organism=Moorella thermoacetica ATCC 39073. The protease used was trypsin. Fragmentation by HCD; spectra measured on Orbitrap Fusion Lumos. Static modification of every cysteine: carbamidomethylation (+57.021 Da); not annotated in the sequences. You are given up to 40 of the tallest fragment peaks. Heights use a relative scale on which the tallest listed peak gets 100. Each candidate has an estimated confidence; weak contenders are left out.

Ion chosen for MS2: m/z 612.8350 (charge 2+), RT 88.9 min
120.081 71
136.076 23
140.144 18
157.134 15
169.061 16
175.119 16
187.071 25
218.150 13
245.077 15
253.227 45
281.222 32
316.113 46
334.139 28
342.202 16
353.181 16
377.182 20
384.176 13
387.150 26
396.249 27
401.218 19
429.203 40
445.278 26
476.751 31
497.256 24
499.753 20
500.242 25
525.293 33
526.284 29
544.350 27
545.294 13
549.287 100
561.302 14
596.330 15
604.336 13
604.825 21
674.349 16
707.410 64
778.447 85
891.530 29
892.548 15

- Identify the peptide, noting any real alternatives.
  EGFLAYVNLAK (99%)

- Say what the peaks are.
  Imm-F 120.081, Imm-Y 136.076, b2-H2O 169.061, b2 187.071, y2 218.150, b3 334.139, internal YVN 377.182, y4 445.278, y5 544.350, y6 707.410, y7 778.447, y8 891.530